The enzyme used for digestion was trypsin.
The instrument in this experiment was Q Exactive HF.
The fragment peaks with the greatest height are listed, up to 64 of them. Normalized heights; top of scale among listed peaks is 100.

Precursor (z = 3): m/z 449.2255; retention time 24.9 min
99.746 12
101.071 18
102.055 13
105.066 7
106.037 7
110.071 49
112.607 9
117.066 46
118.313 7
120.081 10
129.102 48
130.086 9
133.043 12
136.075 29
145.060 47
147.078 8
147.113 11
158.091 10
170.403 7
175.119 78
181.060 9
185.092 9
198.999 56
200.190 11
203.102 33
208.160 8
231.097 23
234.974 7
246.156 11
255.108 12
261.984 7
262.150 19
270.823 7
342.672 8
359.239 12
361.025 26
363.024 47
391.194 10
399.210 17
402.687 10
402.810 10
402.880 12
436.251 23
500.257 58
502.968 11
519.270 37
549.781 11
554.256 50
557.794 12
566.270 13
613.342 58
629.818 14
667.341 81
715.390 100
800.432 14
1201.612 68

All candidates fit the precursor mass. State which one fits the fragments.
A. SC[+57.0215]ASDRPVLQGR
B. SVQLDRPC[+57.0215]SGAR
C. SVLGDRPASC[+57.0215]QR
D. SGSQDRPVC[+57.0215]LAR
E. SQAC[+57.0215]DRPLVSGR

Option D. Per candidate, the matched b and y ions number 2 for A, 3 for B, 2 for C, 10 for D and 2 for E.

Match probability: 0.99
Assigned peaks: y1 = 175.119; y2 = 246.156; y3 = 359.239; y4 = 519.270; y6 = 715.390; y7++ = 436.251; y9++ = 557.794; y10 = 1201.612; y11++ = 629.818; b2 = 145.060; y1-NH3 = 158.091; a2 = 117.066; imm(Q) = 101.071; imm(C(cam)) = 133.043